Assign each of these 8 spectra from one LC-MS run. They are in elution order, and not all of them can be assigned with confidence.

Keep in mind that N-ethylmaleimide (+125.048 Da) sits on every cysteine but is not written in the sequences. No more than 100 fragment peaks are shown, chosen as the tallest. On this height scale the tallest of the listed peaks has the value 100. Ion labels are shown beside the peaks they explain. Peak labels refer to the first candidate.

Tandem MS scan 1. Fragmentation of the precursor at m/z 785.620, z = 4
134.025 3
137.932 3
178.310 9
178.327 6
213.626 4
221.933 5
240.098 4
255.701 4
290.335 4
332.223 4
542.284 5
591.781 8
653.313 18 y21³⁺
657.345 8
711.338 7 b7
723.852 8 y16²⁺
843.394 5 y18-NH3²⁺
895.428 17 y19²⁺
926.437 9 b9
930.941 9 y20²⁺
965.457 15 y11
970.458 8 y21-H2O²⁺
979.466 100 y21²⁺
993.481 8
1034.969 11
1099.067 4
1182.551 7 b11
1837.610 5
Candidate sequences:
- APTQQGQSQQQPASQQGSSLHPASSSASSGSK - 60%

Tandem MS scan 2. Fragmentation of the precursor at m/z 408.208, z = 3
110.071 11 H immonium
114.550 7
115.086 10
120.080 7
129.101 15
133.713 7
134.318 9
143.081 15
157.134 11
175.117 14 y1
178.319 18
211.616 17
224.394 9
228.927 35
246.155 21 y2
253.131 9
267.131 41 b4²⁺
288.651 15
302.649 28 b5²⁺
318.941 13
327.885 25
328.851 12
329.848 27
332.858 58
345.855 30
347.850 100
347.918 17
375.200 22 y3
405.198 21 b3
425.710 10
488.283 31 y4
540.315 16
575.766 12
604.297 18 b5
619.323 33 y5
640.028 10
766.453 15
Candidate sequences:
- [-17.0265]-QRHQAMLEAR - 99%
Calculated monoisotopic mass: 1221.6037 Da
Explained intensity: 31%

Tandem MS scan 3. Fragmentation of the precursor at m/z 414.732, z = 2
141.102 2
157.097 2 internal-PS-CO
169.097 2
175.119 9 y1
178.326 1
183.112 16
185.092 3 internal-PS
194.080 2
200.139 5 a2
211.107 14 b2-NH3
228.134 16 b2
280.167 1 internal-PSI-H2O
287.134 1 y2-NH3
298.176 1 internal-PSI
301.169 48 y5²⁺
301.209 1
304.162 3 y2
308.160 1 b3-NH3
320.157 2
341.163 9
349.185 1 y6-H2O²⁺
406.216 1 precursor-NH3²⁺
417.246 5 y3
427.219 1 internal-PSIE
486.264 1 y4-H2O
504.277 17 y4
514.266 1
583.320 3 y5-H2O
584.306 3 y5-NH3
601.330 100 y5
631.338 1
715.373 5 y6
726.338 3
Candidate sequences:
- LNPSIER - 99%
Calculated monoisotopic mass: 827.4501 Da
Explained intensity: 86%

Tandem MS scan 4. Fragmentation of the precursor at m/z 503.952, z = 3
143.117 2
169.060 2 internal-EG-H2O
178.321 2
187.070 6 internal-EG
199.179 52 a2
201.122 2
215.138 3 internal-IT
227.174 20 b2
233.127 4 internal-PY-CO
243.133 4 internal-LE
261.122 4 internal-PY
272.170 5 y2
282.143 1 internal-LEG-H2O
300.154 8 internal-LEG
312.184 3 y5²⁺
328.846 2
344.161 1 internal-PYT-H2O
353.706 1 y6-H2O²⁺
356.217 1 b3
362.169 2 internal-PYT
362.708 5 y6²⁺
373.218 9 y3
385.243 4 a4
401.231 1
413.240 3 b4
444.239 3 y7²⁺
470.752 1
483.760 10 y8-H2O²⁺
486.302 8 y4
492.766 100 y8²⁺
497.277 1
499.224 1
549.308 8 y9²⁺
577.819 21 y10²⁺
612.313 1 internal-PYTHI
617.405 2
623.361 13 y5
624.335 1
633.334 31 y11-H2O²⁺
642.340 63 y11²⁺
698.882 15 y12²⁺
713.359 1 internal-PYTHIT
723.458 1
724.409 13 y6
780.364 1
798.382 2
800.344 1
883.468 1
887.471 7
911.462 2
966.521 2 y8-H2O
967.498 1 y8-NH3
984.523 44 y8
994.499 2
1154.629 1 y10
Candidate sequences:
- LLEGLPYTHITPR - 99%
Calculated monoisotopic mass: 1508.8351 Da
Explained intensity: 93%

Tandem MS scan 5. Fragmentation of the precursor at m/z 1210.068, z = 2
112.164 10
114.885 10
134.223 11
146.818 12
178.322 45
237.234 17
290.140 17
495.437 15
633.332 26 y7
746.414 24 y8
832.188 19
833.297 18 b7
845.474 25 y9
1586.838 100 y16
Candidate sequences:
- EGMEQEEPETAETLVIATGASAR - 60%

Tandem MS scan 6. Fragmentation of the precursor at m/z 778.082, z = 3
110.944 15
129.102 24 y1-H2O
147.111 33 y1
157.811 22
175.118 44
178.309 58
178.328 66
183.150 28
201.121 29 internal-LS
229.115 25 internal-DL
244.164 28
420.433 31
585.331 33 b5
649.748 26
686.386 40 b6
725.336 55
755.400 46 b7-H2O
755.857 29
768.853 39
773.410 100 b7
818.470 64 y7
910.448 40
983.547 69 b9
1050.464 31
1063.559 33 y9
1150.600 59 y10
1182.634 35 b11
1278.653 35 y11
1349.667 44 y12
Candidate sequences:
- RDLSLTSPIAQSNMSNPLFLK - 90%
Calculated monoisotopic mass: 2331.2257 Da
Explained intensity: 57%

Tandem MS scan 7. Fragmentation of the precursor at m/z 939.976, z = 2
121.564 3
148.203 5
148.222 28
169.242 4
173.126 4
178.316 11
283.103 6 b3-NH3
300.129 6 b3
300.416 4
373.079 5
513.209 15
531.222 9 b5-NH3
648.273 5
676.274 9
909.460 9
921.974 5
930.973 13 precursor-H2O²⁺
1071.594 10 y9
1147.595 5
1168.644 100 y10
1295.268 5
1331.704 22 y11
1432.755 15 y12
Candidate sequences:
- QGNFTYPPELETLELK - 90%
Calculated monoisotopic mass: 1877.9411 Da
Explained intensity: 61%

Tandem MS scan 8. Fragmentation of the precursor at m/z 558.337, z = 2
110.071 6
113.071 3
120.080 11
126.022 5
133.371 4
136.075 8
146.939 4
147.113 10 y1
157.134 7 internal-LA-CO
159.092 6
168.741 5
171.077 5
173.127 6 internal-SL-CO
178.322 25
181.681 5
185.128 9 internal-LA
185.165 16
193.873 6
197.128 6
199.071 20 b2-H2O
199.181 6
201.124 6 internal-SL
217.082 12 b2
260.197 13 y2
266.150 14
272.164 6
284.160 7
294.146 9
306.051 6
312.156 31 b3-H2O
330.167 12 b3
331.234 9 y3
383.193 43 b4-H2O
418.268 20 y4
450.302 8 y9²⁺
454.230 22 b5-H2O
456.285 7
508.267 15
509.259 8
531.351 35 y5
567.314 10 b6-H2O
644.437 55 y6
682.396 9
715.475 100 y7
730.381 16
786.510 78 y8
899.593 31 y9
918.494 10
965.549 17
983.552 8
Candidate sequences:
- ESLAALISALK - 99%
Calculated monoisotopic mass: 1114.6598 Da
Explained intensity: 68%

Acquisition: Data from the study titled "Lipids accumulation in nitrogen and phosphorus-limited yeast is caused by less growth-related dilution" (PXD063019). The study's record names Yarrowia lipolytica and Rhodotorula toruloides. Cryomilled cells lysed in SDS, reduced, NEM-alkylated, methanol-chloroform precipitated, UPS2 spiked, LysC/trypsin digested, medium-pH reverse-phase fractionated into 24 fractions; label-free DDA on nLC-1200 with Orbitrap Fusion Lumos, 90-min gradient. Sample conditions: strain: IFO0880; material: cells; method: label-free data-dependent acquisition, Orbitrap Fusion Lumos. Protein digestion was performed with trypsin. Fragmented by HCD.